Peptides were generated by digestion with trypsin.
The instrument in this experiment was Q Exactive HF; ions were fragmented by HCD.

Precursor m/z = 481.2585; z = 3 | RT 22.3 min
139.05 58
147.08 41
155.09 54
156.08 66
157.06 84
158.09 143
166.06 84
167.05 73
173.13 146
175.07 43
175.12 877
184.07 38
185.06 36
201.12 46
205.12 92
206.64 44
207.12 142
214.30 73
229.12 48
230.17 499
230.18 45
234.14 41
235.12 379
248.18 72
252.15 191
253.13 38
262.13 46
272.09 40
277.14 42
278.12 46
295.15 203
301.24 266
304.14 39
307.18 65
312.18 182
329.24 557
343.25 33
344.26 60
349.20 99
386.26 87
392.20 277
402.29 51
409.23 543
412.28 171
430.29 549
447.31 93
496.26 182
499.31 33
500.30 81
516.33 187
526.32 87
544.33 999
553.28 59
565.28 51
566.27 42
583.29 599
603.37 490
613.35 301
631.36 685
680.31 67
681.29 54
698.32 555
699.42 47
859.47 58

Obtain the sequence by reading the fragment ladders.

Precursor record: m/z 481.2585 | charge 3+ | neutral mass 1440.754 Da.

y series, C-terminal residue first, counted from water plus a proton (19.018):
y1 175.12: +156.10 = R
y2 312.18: +137.06 = H
y3 409.23: +97.05 = P
y4 496.26: +87.03 = S
y5 583.29: +87.03 = S
y6 698.32: +115.03 = D
How far from the last y ion to MH+? 743.44 = a stretch of undetermined residues

The b ions, taken from the N-terminus, build up from a proton (1.007):
b1 329.24: +328.23 = V with the terminal +229.16
b2 430.29: +101.05 = T
b3 544.33: +114.04 = N
b4 631.36: +87.03 = S
b6 859.47: +228.11 = a gap (could be D + L/I, or E + V, or M + P, in either order)

Between the cleavages of b 631.36 and y 698.32, by the precursor mass: 113.09 = L/I

The match is the peptide (tmt)-VTNSLDSSPHR. Its calculated mass is 1440.752 Da. Caveat: nothing in these steps tells L from I.

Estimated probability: 0.99
Marked peaks: y1 175.12, y2 312.18, y3 409.23, y3++ 205.12, y4 496.26, y5 583.29, y6 698.32, b1 329.24, b2 430.29, b3 544.33, b4 631.36, b6 859.47, y1-NH3 158.09, y2-NH3 295.15, y3-NH3 392.20, y5-H2O 565.28, y5-NH3 566.27, y6-H2O 680.31, y6-NH3 681.29, b2-H2O 412.28, b3-H2O 526.32, b4-H2O 613.35, a1 301.24, a2 402.29, a3 516.33, a4 603.37, int(SS-CO) 147.08, int(SS-H2O) 157.06, int(SL-CO) 173.13, int(SS) 175.07, int(SL) 201.12, int(PH-CO) 207.12, int(LD) 229.12, int(PH) 235.12, intact tag 230.17